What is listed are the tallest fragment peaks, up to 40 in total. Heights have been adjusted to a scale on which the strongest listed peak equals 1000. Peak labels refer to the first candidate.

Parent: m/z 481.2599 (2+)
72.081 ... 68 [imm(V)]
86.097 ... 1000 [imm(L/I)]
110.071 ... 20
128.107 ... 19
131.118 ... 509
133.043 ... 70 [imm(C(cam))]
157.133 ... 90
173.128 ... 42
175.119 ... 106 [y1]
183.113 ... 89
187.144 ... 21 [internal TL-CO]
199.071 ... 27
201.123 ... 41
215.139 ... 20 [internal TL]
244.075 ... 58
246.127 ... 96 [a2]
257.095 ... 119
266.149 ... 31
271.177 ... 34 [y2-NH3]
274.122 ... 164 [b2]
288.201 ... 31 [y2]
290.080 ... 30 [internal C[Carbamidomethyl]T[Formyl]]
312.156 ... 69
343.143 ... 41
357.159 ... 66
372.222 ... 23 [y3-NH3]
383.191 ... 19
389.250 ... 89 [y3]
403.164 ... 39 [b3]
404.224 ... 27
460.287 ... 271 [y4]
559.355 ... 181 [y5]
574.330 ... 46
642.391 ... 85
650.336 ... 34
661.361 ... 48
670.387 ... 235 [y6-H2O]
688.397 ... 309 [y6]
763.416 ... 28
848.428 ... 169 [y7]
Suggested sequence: LC[Carbamidomethyl]T[Formyl]VATLR 0.90
PTMs: carbamidomethylation on C2 and formylation on T3
Theoretical neutral mass: 960.5063 Da
Intensity explained: 66%
From protein: Albumin (ALB, P02768)
Location: 98-105
Organism: Homo sapiens

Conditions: Species of origin: Homo sapiens. Sample conditions: material: wound fluid; clinical group: fingertip amputation wound; treatment: silicone finger cap. Cleaved with trypsin. The data come from Q Exactive HF.